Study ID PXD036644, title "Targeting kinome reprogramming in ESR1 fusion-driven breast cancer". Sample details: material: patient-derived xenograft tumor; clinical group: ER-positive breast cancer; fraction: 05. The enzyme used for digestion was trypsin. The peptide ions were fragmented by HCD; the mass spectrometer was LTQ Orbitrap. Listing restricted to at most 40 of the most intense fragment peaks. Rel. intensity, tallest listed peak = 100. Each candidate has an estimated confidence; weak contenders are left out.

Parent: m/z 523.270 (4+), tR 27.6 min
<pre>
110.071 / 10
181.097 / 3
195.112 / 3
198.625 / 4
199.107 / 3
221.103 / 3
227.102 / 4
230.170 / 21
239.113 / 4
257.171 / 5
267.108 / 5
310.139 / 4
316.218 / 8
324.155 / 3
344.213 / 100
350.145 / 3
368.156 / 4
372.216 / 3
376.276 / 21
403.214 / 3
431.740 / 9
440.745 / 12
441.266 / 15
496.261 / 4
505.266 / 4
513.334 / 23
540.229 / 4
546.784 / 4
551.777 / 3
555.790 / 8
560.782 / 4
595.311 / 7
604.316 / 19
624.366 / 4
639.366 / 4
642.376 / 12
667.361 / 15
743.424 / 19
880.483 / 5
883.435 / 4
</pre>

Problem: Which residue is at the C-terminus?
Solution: Lysine, K.

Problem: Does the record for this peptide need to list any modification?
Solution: Yes. The peptide carries the following: a TMT 6/10/11-plex tag on the N-terminus and a TMT 6/10/11-plex tag on K14.

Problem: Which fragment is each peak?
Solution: 344.213 b1, 513.334 y2, 376.276 y1, 230.170 cleaved tag, 604.316 y8²⁺, 743.424 y4, 667.361 b4, 441.266 b2, 642.376 y3, 440.745 y5²⁺, 110.071 Imm-H, 431.740 y5-H2O²⁺, 555.790 y7²⁺, 316.218 a1, 595.311 y8-H2O²⁺, 880.483 y5, 267.108 internal-EH, 257.171 y2²⁺, 368.156 internal-TEH, 239.113 internal-HT, 496.261 y6-H2O²⁺, 540.229 internal-PPETD, 639.366 a4, 505.266 y6²⁺, 883.435 b6, 227.102 internal-PE, 546.784 y7-H2O²⁺, 624.366 y3-H2O, 350.145 internal-TEH-H2O, 221.103 internal-HT-H2O, 199.107 internal-PT, 195.112 internal-PP, 403.214 y8³⁺, 324.155 internal-PPE, 181.097 internal-PT-H2O, 372.216 y4²⁺

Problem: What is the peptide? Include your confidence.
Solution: (tmt)-NPPETDPTEHTEHK(tmt)
Reliability: 99%

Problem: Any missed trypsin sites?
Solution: None were missed.